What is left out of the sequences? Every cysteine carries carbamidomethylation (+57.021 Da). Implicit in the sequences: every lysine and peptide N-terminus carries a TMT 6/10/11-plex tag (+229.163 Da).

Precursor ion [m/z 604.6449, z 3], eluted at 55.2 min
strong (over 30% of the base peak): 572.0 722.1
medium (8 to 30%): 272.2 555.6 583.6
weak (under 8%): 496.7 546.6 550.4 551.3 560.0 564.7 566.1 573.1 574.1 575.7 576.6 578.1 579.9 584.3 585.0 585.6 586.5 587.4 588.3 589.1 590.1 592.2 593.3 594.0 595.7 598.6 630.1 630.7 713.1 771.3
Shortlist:
#1 KSQAWAEGGS(ph)PR - high
Formula: C70[13C]8H125N20[15N]2O25P
Intensity explained: 65%
Source protein: Junction-mediating and -regulatory protein (Jmy, Q9QXM1)
Location: 99-110
Organism: Mus musculus
Labelled peaks:
272.2: y2
566.1: b6^2
572.0: precursor-H3PO4^3
584.3: y6-H3PO4
587.4: b1
630.7: b7^2
722.1: b10-H3PO4^2

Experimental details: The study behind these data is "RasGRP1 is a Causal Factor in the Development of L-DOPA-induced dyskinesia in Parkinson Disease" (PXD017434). Biological source: Mus musculus. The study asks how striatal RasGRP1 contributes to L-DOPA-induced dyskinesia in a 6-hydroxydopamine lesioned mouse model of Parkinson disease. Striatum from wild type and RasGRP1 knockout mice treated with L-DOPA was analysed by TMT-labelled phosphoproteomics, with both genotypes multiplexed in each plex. Sample details: material: striatum; treatment: L-DOPA; extract: phosphopeptide enrichment (Fe-NTA). The digesting enzyme was trypsin. Peptides were fragmented with CID and the spectra were recorded on Orbitrap Fusion. Fragments were measured at unit resolution, so match them within 0.5 m/z.